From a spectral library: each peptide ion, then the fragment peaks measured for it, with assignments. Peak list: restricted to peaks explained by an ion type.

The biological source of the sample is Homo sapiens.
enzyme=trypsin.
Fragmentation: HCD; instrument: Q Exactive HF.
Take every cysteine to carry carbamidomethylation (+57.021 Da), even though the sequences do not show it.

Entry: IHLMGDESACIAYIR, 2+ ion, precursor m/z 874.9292
[
102.06,4.0 imm E
110.07,17.5 imm H
136.08,4.1 imm Y
175.12,11.8 y1
223.16,17.7 a2
251.15,100.0 b2
364.23,54.1 b3
451.26,3.4 y3
495.28,4.5 b4
667.32,5.1 b6
818.38,9.6 y14²⁺
818.89,10.6 y14²⁺ 13C
953.50,6.2 y8
1082.52,12.2 y9
1114.46,3.7 b10
1254.58,27.8 y11
1385.62,38.6 y12
1498.71,43.0 y13
]
Confidence: high